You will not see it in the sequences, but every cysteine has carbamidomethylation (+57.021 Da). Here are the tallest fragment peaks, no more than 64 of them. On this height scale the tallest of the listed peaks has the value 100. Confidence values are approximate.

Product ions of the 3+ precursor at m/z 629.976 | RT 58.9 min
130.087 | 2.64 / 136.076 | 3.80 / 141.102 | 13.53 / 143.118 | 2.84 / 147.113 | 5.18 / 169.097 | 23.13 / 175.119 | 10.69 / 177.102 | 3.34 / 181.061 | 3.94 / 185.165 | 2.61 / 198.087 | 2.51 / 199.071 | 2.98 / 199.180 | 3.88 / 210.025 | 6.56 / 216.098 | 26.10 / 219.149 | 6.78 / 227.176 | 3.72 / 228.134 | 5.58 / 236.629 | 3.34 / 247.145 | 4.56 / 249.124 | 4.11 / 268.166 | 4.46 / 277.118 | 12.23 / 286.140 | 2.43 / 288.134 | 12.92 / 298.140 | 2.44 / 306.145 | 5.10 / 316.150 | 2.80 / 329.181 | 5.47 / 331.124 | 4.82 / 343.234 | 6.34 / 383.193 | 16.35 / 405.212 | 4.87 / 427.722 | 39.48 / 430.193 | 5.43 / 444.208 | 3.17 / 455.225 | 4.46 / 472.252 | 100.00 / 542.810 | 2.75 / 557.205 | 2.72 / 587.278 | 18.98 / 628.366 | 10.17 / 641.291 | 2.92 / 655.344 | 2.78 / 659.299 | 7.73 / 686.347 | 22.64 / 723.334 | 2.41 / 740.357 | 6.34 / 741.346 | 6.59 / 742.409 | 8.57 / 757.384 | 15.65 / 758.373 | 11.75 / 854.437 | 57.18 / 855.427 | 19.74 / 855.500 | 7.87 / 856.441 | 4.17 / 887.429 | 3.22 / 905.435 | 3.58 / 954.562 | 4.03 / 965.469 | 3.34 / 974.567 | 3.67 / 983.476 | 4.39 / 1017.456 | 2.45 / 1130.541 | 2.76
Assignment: SQINTDVFEPAVDPAER, probability 99%
Elemental formula: C81H126N22O30
Protein's organism: Porites lobata
Fragment annotation: 472.252 y4, 854.437 y8, 427.722 y8(2+), 216.098 b2, 169.097 PA internal, 686.347 y6, 587.278 y5, 383.193 PAVD internal, 757.384 y7, 141.102 PA-CO internal, 277.118 FE internal, 758.373 b7, 175.119 y1, 659.299 b6, 219.149 VF-CO internal, 741.346 b7-NH3, 740.357 b7-H2O, 228.134 IN internal, 329.181 b3, 430.193 NTDV internal, 331.124 NTD internal, 247.145 VF internal, 455.225 y4-NH3, 268.166 PAV internal, 983.476 y9, 249.124 FE-CO internal, 905.435 b8, 236.629 y4(2+), 965.469 y9-H2O, 887.429 b8-H2O, 444.208 INTD internal, 199.071 b2-NH3, 641.291 b6-H2O, 316.150 TDV internal, 1130.541 y10, 198.087 b2-H2O, 1017.456 b9-NH3, 298.140 EPA internal, 286.140 AVD internal

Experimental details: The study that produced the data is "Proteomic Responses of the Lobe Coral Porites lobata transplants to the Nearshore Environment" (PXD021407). The analysed material came from Porites lobata. Reciprocal transplant experiment with lobe coral colonies from a polluted nearshore site and a less polluted offshore site, testing whether the populations are locally adapted. Fragments of three colonies per population were back- or cross-transplanted for 30 days (4 origin-by-site treatments) and the coral host proteome was compared. Conditions of this sample: material: coral fragment; extract: host S9 post-mitochondrial protein fraction, tryptic digest. The digestion used trypsin. Spectra from Q Exactive, fragmentation method HCD.